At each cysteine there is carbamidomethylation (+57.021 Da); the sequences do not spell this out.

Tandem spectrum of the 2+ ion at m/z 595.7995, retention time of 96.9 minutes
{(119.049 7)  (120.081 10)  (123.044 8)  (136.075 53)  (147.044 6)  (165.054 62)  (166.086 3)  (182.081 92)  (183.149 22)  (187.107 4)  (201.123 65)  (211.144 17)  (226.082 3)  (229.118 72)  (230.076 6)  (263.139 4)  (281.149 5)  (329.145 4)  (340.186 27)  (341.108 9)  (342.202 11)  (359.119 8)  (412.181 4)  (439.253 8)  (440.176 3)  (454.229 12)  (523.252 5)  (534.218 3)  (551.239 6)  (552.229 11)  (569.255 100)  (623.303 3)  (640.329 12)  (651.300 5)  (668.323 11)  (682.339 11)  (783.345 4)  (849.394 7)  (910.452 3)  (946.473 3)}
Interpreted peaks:
ion	m/z
int. PIEND	569.255
y1	182.081
b2	229.118
a2	201.123
imm. Y	136.075
int. PIE	340.186
int. LP-CO	183.149
int. LP	211.144
int. PIEN	454.229
int. PIENDV	668.323
b3	342.202
int. END-H2O	341.108
int. END	359.119
b4	439.253
y7	849.394
int. ND	230.076
y2	281.149
y2-H2O	263.139
int. NDV	329.145
b8	910.452
Peptide: DLLPIENDVY
Conf.: secure, 99%
Elemental formula: C54H83N11O19 | Calculated monoisotopic mass: 1189.5867 Da | Protein match: Syntaxin-binding protein 1 (STXBP1, P61764) | Protein positions: 255-264 | Taxon: Homo sapiens | Neutral mass: 1189.584 Da | Order taken from the database: D1-L2, I5-D8

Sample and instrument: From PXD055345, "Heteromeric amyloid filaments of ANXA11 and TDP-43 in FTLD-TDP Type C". Sampled organism(s): Homo sapiens. Experimental condition: material: prefrontal cortex, sarkosyl-insoluble filament extract; clinical group: FTLD-TDP type C; extract: sarkosyl-insoluble, chymotrypsin digest; fraction: 1. Cleaved with chymotrypsin. The instrument was Q Exactive Plus, and the fragmentation method was HCD.